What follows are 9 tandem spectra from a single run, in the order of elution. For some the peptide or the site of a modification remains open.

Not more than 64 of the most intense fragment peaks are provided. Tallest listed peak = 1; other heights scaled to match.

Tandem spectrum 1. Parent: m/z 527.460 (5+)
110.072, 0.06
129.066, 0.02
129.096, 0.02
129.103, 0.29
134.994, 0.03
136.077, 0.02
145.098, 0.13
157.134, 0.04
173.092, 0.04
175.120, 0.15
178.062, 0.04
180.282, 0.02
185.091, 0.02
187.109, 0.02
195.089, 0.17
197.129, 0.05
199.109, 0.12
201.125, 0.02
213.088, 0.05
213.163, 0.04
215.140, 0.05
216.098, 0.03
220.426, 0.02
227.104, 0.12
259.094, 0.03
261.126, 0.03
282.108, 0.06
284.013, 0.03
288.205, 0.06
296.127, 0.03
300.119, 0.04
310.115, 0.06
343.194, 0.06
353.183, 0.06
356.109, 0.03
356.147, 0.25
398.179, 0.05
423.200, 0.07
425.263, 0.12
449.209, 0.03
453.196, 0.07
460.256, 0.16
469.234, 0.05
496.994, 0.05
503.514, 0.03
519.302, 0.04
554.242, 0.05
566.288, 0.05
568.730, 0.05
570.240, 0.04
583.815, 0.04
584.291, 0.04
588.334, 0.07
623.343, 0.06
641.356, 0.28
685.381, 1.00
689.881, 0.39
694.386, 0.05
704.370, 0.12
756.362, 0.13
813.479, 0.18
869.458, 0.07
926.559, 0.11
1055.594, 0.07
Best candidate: GHDLMSN[+0.9840]TPDSVPPEELKPYHIR, fairly confident, 95%
PTMs: deamidation on N7
Elemental formula: C115H177N31O38S
Theoretical neutral mass: 2632.2592 Da
Order taken from the database: G1-H2, S6-V12, P14-E15
Peaks accounted for: y5+ at 685.381, y11++ at 689.881, y10++ at 641.356, int(PEE) at 356.147, y6+ at 813.479, b2+ at 195.089, y11+++ at 460.256, y1+ at 175.120, int(PE) at 227.104, y3+ at 425.263, int(TP) at 199.109, y7+ at 926.559, y8+ at 1055.594, b4+ at 423.200, y4+ at 588.334, H immonium at 110.072, int(PDS-H2O) at 282.108, y5++ at 343.194, y2+ at 288.205, b3+ at 310.115, int(PD) at 213.088, int(PEEL) at 469.234, b5+ at 554.242, int(PPEEL) at 566.288, int(VP) at 197.129, y8-H2O++ at 519.302, y9-H2O++ at 583.815, int(PDS) at 300.119, int(EE) at 259.094, int(PY) at 261.126, int(PD-CO) at 185.091, Y immonium at 136.077, int(SV) at 187.109

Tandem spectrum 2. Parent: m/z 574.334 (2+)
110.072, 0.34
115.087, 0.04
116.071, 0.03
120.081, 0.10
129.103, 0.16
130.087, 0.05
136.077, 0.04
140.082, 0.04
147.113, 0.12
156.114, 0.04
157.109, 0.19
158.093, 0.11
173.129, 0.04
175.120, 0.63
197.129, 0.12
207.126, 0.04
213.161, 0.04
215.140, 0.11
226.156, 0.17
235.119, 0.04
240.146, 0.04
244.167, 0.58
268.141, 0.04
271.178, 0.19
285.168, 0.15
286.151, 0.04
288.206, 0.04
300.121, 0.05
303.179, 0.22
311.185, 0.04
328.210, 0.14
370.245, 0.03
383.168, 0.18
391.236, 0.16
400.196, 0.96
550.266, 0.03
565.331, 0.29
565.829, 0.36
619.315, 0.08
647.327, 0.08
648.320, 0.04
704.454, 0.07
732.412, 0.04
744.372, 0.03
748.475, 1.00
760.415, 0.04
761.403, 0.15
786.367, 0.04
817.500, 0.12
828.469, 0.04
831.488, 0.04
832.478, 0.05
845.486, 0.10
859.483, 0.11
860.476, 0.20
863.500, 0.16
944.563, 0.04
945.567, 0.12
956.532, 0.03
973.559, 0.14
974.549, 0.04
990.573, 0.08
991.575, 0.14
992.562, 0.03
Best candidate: RQN[+0.9840]TFLVLR, confident, 99%
PTMs: deamidation on N3
Elemental formula: C51H86N16O14
Theoretical neutral mass: 1146.6509 Da
Order taken from the database: T4-F5
Peaks accounted for: y6+ at 748.475, b3+ at 400.196, y1+ at 175.120, parent-NH3++ at 565.829, parent-H2O++ at 565.331, b7+ at 860.476, y1-H2O+ at 157.109, y2-NH3+ at 271.178, b3-NH3+ at 383.168, y7+ at 863.500, b6+ at 761.403, b2+ at 285.168, b8+ at 973.559, y8+ at 991.575, y1-NH3+ at 158.093, y7-H2O+ at 845.486, F immonium at 120.081, a7+ at 832.478, int(LV) at 213.161, y2+ at 288.206, b5+ at 648.320, b2-NH3+ at 268.141, y8-NH3+ at 974.549, b6-NH3+ at 744.372, b8-NH3+ at 956.532, y3-NH3+ at 370.245

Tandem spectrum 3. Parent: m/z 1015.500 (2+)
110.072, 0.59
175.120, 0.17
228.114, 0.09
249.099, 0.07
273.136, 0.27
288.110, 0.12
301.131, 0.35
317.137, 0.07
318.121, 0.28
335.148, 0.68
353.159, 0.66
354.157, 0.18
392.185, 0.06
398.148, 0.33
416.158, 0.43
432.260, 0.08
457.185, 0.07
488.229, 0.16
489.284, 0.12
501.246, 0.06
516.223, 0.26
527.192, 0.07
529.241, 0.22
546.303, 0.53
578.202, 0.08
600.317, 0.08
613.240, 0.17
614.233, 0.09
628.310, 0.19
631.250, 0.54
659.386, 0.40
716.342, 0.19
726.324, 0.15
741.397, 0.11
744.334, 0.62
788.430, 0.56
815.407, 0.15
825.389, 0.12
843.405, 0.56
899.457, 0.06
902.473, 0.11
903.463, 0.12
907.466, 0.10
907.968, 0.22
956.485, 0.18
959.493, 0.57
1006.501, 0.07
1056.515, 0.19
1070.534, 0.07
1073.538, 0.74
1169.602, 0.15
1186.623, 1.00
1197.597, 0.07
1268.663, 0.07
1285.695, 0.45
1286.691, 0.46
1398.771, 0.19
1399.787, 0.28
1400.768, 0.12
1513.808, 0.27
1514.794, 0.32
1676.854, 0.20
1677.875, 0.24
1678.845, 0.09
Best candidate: SQHYDLVLNGNEIGGGSIR picked at isotope +1, fairly confident, 90%
PTMs: none
Elemental formula: C86H137N27O30
Theoretical neutral mass: 2028.0025 Da
Order taken from the database: S1-Q2, G16-I18
Peaks accounted for: y12+ at 1186.623, y11+ at 1073.538, b3-H2O+ at 335.148, b3+ at 353.159, b6+ at 744.334, H immonium at 110.072, y10+ at 959.493, b7+ at 843.405, y8+ at 788.430, b5+ at 631.250, y6+ at 546.303, y13+ iso1 at 1286.691, y13+ at 1285.695, int(HYD) at 416.158, y7+ at 659.386, int(HY) at 301.131, y15+ at 1513.808, int(HY-CO) at 273.136, b4+ at 516.223, int(HYDL) at 529.241, y17++ iso1 at 907.968, y16+ at 1676.854, y14+ at 1398.771, y11-NH3+ at 1056.515, a6+ at 716.342, b8+ at 956.485, b5-H2O+ at 613.240, y1+ at 175.120, a4+ at 488.229, b6-H2O+ at 726.324, y12-NH3+ at 1169.602, a7+ at 815.407, y5+ at 489.284, b7-H2O+ at 825.389, y9+ at 902.473, y17++ at 907.466, y4+ at 432.260, y13-NH3+ at 1268.663, b9+ at 1070.534, parent-NH3++ at 1006.501, int(YDL) at 392.185

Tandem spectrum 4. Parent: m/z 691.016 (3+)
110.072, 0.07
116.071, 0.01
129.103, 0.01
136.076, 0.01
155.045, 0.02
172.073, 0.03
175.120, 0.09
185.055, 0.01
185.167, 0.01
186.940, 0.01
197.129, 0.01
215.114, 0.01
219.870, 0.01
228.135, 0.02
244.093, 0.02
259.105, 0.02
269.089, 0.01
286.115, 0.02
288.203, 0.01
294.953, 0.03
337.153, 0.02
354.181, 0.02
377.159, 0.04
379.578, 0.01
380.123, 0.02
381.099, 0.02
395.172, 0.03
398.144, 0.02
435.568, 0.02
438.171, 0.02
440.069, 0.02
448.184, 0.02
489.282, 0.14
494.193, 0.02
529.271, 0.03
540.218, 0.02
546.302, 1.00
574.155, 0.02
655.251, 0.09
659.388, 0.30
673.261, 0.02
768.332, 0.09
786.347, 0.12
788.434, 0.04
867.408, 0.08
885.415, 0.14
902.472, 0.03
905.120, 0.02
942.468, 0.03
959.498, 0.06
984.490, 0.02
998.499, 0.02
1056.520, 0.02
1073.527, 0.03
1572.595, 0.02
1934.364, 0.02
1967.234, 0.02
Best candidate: [+42.0106]-SQHYDLVLNGNEIGGGSIR, confident, 99%
PTMs: acetylation on the N-terminus
Elemental formula: C88H139N27O31
Theoretical neutral mass: 2070.0130 Da
Order taken from the database: S1-H3, Y4-D5, G15-S17
Peaks accounted for: y6+ at 546.302, y7+ at 659.388, y5+ at 489.282, b7+ at 885.415, b6+ at 786.347, b5-H2O+ at 655.251, b6-H2O+ at 768.332, y1+ at 175.120, b7-H2O+ at 867.408, H immonium at 110.072, y10+ at 959.498, b3-H2O+ at 377.159, y8+ at 788.434, y9+ at 902.472, int(NG) at 172.073, y11+ at 1073.527, y6-NH3+ at 529.271, b3+ at 395.172, y10-NH3+ at 942.468, b8+ at 998.499, b5+ at 673.261, int(LN) at 228.135, y11-NH3+ at 1056.520, int(GGGS) at 259.105, int(NGN) at 286.115, int(NE) at 244.093, b4-H2O+ at 540.218, y2+ at 288.203, Y immonium at 136.076

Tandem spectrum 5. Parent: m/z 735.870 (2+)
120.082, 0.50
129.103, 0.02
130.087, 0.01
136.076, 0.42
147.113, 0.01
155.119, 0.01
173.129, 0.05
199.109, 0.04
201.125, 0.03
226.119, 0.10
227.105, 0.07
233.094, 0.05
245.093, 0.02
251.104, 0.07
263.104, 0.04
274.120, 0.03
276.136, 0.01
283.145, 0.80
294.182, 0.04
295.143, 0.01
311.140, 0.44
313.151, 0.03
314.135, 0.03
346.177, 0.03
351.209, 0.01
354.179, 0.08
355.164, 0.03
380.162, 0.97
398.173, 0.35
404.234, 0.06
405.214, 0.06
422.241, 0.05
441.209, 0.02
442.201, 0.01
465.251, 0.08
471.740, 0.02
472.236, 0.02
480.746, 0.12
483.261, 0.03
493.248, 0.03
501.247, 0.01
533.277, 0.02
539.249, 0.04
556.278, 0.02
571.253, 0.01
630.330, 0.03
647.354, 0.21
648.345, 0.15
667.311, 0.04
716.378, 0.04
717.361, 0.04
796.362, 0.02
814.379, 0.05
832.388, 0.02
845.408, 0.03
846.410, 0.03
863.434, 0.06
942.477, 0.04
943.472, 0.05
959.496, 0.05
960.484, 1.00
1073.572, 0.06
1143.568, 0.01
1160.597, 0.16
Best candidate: FYSLPQ[+0.9840]SPQQFK, leaning, 80%; else FYSLPQSPQ[+0.9840]QFK, doubtful, 20%
Too few site-determining ions to place the modification firmly.
Peaks accounted for (first sequence): y8+ at 960.484, b3-H2O+ at 380.162, a2+ at 283.145, F immonium at 120.082, b2+ at 311.140, Y immonium at 136.076, b3+ at 398.173, y5+ at 647.354, y10+ at 1160.597, y8++ at 480.746, int(PQ) at 226.119, int(PQQ) at 354.179, int(YS) at 251.104, int(PQ[+0.9840]) at 227.105, y3-NH3+ at 405.214, y9+ at 1073.572, y7+ at 863.434, y3-H2O+ at 404.234, int(YS-H2O) at 233.094, y3+ at 422.241, int(SL-CO) at 173.129, y8-H2O+ at 942.477, int(PQ[+0.9840]SPQQ) at 667.311, y6-H2O+ at 716.378, y2+ at 294.182, int(PQ[+0.9840]SPQ) at 539.249, y6-NH3+ at 717.361, int(PQ[+0.9840]-CO) at 199.109, y5-NH3+ at 630.330, int(SPQ) at 313.151, int(PQ[+0.9840]S) at 314.135, y7-NH3+ at 846.410, int(SL) at 201.125, b4-H2O+ at 493.248, int(SPQQ) at 441.209, y8-NH3++ at 472.236, y8-H2O++ at 471.740, y1-H2O+ at 129.103, y4-NH3+ at 533.277, int(SPQ-H2O) at 295.143, y1+ at 147.113, int(PQQF) at 501.247, y10-NH3+ at 1143.568, int(QF) at 276.136, y1-NH3+ at 130.087

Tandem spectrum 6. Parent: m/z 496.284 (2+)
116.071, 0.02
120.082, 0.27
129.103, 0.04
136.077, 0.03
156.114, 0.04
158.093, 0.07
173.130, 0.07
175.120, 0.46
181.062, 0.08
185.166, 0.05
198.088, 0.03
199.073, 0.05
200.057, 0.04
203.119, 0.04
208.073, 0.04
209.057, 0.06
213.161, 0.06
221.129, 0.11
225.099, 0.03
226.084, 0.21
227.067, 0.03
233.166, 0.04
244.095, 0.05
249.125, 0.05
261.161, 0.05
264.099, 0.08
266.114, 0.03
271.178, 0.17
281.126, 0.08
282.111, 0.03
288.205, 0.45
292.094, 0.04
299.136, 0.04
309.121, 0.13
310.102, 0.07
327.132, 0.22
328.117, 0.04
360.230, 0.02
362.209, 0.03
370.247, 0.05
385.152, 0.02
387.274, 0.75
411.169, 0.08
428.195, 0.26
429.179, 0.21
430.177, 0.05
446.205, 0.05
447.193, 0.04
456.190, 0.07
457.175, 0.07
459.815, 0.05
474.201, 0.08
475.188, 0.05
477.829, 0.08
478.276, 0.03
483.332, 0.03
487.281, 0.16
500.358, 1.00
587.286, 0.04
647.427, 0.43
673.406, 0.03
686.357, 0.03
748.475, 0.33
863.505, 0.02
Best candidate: QN[+0.9840]TFLVLR, fairly confident, 90%; else Q[+0.9840]NTFLVLR, doubtful, 5%
Too few site-determining ions to place the modification firmly.
PTMs: deamidation on N2
Elemental formula: C45H74N12O13
Theoretical neutral mass: 990.5498 Da
Order taken from the database: none
Peaks accounted for (first sequence): y4+ at 500.358, y3+ at 387.274, y1+ at 175.120, y2+ at 288.205, y5+ at 647.427, y6+ at 748.475, F immonium at 120.082, b3-H2O+ at 327.132, b2-H2O+ at 226.084, y2-NH3+ at 271.178, parent-H2O++ at 487.281, int(TF-CO) at 221.129, b4-H2O+ at 474.201, y1-NH3+ at 158.093, int(LV) at 213.161, int(LV-CO) at 185.166, y3-NH3+ at 370.247, int(FL) at 261.161, int(TF) at 249.125, b4-NH3+ at 475.188, b2+ at 244.095, int(FL-CO) at 233.166, b5-H2O+ at 587.286, b3-NH3+ at 328.117, b2-NH3+ at 227.067, b6-H2O+ at 686.357, int(TFL) at 362.209, y4-NH3+ at 483.332, y7+ at 863.505, int(FLV) at 360.230

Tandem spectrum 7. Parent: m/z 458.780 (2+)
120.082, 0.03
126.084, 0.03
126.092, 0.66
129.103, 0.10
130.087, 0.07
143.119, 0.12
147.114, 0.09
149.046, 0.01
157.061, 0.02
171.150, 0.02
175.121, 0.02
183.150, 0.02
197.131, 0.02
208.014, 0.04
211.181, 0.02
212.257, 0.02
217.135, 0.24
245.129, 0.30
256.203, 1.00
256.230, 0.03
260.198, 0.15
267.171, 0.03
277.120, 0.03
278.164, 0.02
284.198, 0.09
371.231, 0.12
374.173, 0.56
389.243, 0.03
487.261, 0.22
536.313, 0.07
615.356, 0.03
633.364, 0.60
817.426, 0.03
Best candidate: [+42.0106]-KLPFEIK, fairly confident, 95%; else K[+42.0106]LPFEIK, doubtful, 5%
Too few site-determining ions to place the modification firmly.
PTMs: acetylation on the N-terminus
Elemental formula: C45H73N9O11
Theoretical neutral mass: 915.5430 Da
Order taken from the database: K1-L2
Peaks accounted for (first sequence): a2+ at 256.203, y5+ at 633.364, int(PFE) at 374.173, int(PF) at 245.129, int(PF-CO) at 217.135, int(LPFE) at 487.261, y2+ at 260.198, y3-H2O+ at 371.231, a1+ at 143.119, y1-H2O+ at 129.103, y1+ at 147.114, b2+ at 284.198, y4+ at 536.313, y1-NH3+ at 130.087, F immonium at 120.082, b2-NH3+ at 267.171, y3+ at 389.243, int(FE) at 277.120, y5-H2O+ at 615.356

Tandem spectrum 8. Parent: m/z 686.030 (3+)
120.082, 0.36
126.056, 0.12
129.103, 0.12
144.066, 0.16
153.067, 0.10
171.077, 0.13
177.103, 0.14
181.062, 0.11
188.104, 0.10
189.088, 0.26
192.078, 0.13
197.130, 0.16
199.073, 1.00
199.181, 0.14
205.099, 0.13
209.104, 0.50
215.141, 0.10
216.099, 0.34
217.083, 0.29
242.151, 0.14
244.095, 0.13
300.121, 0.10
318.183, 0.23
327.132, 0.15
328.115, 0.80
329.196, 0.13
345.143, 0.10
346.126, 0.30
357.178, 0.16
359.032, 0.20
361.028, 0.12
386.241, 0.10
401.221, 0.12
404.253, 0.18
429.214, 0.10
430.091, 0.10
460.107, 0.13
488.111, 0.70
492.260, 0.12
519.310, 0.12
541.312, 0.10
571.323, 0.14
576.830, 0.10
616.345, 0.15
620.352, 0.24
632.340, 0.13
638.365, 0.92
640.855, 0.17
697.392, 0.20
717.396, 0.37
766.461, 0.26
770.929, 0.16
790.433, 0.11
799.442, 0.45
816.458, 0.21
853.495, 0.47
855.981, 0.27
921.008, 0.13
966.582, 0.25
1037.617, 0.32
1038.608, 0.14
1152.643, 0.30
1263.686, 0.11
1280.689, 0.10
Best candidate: N[+0.9840]TEIGFLQDALSKPHGTVK, confident, 98%
PTMs: deamidation on N1
Elemental formula: C91H146N24O30
Theoretical neutral mass: 2055.0637 Da
Order taken from the database: N1-T2, G16-K19
Peaks accounted for: b2-H2O+ at 199.073, y6+ at 638.365, b3-H2O+ at 328.115, y8+ at 853.495, y15++ at 799.442, F immonium at 120.082, int(QD-CO) at 216.099, y10+ at 1037.617, y11+ at 1152.643, b3+ at 346.126, b2+ at 217.083, y16++ at 855.981, y7+ at 766.461, a2+ at 189.088, y9+ at 966.582, y6-H2O+ at 620.352, int(IGF) at 318.183, y13++ at 697.392, y4+ at 404.253, y12++ at 640.855, int(LQD) at 357.178, y14++ at 770.929, int(GF-CO) at 177.103, int(LQ) at 242.151, y12-NH3++ at 632.340, int(GF) at 205.099, int(QD) at 244.095, y1-H2O+ at 129.103, y10++ at 519.310, int(PHGTV) at 492.260, y12-NH3+ at 1263.686, y15-H2O++ at 790.433, y12+ at 1280.689, y4-H2O+ at 386.241, y11++ at 576.830, y5+ at 541.312

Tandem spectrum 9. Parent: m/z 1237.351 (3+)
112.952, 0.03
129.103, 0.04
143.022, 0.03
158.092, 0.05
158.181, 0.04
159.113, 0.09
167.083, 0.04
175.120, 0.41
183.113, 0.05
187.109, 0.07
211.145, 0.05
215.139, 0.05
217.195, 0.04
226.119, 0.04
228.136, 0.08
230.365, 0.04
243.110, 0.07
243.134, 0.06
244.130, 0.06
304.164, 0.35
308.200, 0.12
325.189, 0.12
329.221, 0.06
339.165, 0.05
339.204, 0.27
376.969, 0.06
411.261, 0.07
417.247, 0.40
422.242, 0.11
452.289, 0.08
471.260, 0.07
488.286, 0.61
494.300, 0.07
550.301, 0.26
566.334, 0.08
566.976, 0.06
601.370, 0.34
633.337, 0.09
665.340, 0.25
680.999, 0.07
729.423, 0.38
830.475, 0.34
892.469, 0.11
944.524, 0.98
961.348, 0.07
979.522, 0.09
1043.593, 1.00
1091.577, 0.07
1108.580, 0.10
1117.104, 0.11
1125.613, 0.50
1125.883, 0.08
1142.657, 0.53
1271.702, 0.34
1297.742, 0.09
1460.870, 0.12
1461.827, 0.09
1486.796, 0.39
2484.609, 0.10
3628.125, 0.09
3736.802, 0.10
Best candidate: VSVGILNIKLEMYPPLNQTLSQEVVNTQLALER, fairly confident, 85%
PTMs: none
Elemental formula: C165H277N43O51S
Theoretical neutral mass: 3709.0124 Da
Order taken from the database: V1-S2, V3-Y13, P14-L20, S21-Q22
Peaks accounted for: y9+ at 1043.593, y8+ at 944.524, y4+ at 488.286, y10+ at 1142.657, y20++ at 1125.613, y1+ at 175.120, y3+ at 417.247, y13+ at 1486.796, y6+ at 729.423, y2+ at 304.164, y7+ at 830.475, y5+ at 601.370, y11+ at 1271.702, int(PPLNQ) at 550.301, b4-H2O+ at 325.189, int(PPL) at 308.200, y20-NH3++ at 1117.104, int(PPLN) at 422.242, a2+ at 159.113, int(LN) at 228.136, b2+ at 187.109, int(NQ) at 243.110, y4-NH3+ at 471.260, int(SVG) at 244.130, int(LE) at 243.134, int(PL) at 211.145, int(TL) at 215.139, y1-NH3+ at 158.092, int(SVG-H2O) at 226.119

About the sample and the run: Sample from Homo sapiens. Digested with trypsin. Fragmentation | HCD.